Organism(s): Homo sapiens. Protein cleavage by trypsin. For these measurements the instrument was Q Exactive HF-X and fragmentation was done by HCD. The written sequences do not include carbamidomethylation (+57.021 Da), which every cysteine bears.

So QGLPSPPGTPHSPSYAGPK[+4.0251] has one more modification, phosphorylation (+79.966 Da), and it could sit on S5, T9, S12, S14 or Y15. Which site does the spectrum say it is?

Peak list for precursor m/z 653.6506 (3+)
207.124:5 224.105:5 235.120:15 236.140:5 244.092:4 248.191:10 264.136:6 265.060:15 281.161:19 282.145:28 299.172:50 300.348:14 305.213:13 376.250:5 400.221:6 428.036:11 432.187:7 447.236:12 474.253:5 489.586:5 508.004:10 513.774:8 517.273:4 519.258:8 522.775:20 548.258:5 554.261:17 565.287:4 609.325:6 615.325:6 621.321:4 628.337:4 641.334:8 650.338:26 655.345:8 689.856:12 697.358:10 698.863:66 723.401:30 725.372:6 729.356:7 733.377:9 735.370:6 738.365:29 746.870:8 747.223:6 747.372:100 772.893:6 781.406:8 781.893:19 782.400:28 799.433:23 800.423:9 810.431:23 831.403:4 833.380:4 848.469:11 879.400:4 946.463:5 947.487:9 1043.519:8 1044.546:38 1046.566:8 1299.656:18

The modification is assigned to S5: QGLPS[+79.9663]PPGTPHSPSYAGPK[+4.0251]. Compatible with y13++ at 650.338, y14++ at 698.863 and y13 at 1299.656: S5. Not compatible: T9. When tested against y13++ at 650.338, y14++ at 698.863 and y10 at 1044.546, the placement at S5 holds and the placement at S12 does not. S5 accounts for y14++ at 698.863, y7 at 723.401 and y10 at 1044.546, which S14 cannot do.

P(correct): 99%
Interpreted peaks: int PH-CO = 207.124 | int PH = 235.120 | y2 = 248.191 | int PS[+79.9663] = 265.060 | b3-H2O = 281.161 | b3-NH3 = 282.145 | b3 = 299.172 | y3 = 305.213 | y4 = 376.250 | y9++ = 474.253 | y10-H2O++ = 513.774 | y10++ = 522.775 | y16+++ = 554.261 | y6-NH3 = 609.325 | y13-H2O++ = 641.334 | y13++ = 650.338 | y14-H2O++ = 689.856 | y14++ = 698.863 | y7 = 723.401 | y15-H3PO4++ = 733.377 | y16-H3PO4++ = 781.893 | y16-H3PO4++ iso1 = 782.400 | y8 = 810.431 | y9 = 947.487 | y10 = 1044.546 | y13 = 1299.656